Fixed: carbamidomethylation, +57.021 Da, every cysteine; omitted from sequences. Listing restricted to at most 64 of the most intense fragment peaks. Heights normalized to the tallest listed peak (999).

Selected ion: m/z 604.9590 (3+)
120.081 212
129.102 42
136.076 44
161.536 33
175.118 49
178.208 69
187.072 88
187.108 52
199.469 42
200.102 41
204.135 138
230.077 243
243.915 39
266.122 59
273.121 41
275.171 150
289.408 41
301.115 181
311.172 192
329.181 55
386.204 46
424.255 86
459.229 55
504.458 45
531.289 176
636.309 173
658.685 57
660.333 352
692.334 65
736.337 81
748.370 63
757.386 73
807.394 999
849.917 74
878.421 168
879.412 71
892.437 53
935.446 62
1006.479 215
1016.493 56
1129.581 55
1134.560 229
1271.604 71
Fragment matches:
120.081: Imm-F
129.102: y1-H2O
187.072: internal DA
187.108: y2-NH3
200.102: internal AQ
204.135: y2
230.077: b2
273.121: a3
275.171: y3
301.115: b3
386.204: y4-NH3
459.229: y8-H2O++
531.289: y5
636.309: y12++
660.333: y6
736.337: b7
748.370: y14-NH3++
807.394: y7
849.917: y16++
878.421: b9
935.446: y8
1006.479: b10
1134.560: y11
1271.604: y12
Best match: [Carbamyl]-ADALQHGAAQFEQQAGK
Probability: 85%
Mods: carbamylation on the N-terminus; Formula: C76H117N25O27; Cleavages seen: 12 of 16

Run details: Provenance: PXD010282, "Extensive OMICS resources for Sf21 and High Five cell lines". Species listed for the study: Spodoptera frugiperda and Trichoplusia ni. Digestion was done with trypsin. The peak lists were processed by MaxQuant, which moves fragments of known charge to their 1+ m/z.